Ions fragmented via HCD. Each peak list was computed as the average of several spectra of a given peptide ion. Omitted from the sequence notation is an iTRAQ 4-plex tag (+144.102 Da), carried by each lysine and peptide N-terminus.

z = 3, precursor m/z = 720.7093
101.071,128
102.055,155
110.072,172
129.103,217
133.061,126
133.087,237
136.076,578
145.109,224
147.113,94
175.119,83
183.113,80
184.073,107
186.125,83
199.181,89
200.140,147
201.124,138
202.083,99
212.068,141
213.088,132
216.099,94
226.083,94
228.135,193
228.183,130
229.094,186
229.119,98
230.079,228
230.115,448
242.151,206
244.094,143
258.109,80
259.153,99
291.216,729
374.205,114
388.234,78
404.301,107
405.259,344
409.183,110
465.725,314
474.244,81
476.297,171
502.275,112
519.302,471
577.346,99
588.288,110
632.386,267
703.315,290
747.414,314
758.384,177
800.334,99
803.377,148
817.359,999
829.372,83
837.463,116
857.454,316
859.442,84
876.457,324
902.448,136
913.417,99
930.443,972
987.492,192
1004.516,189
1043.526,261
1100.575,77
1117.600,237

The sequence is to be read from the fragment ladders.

The precursor appears at m/z 720.7093 with charge 3+; its neutral mass is 2159.106 Da.

y ladder from the C-terminus, baseline water + proton = 19.018:
y1 291.216: +272.198 = K(+144.10)
y2 405.259: +114.043 = N
y3 519.302: +114.043 = N
y4 632.386: +113.084 = L/I
y5 747.414: +115.028 = D
y6 876.457: +129.043 = E
y7 1004.516: +128.059 = Q
y8 1117.600: +113.084 = L/I
From the last y ion to the intact peptide (MH+): 1042.51 = a stretch that the mass alone does not identify

The b ions, taken from the N-terminus, build up from a proton (1.007):
b1 259.153: +258.146 = N with the terminal +144.10
b3 474.244: +215.091 = a gap that could be N + T, or Q + S
b4 588.288: +114.044 = N
b5 703.315: +115.027 = D
b6 817.359: +114.044 = N
b7 930.443: +113.084 = L/I
b8 1043.526: +113.083 = L/I

So far the sequence reads N<gap 215.091>NDNLLLQEDLNNK, with masses in place of the unread parts. L is written for L/I.

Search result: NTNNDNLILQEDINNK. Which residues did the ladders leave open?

Gap 215.091 -> TN (215.091)
Total: 2159.106 Da calculated, 2159.106 Da from the precursor.

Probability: 99%
Matched peaks: 101.071 Imm-Q, 102.055 Imm-E, 145.109 cleaved tag, 200.140 internal-NL-CO, 201.124 internal-DI-CO, 202.083 internal-ND-CO, 216.099 internal-TN, 228.135 internal-NL, 229.094 internal-NN, 229.119 internal-DI, 230.079 internal-ND, 230.115 internal-QE-CO, 242.151 internal-LQ, 258.109 internal-QE, 259.153 b1, 291.216 y1, 388.234 y2-NH3, 405.259 y2, 474.244 b3, 502.275 y3-NH3, 519.302 y3, 588.288 b4, 632.386 y4, 703.315 b5, 747.414 y5, 800.334 b6-NH3, 817.359 b6, 876.457 y6, 902.448 a7, 913.417 b7-NH3, 930.443 b7, 987.492 y7-NH3, 1004.516 y7, 1043.526 b8, 1100.575 y8-NH3, 1117.600 y8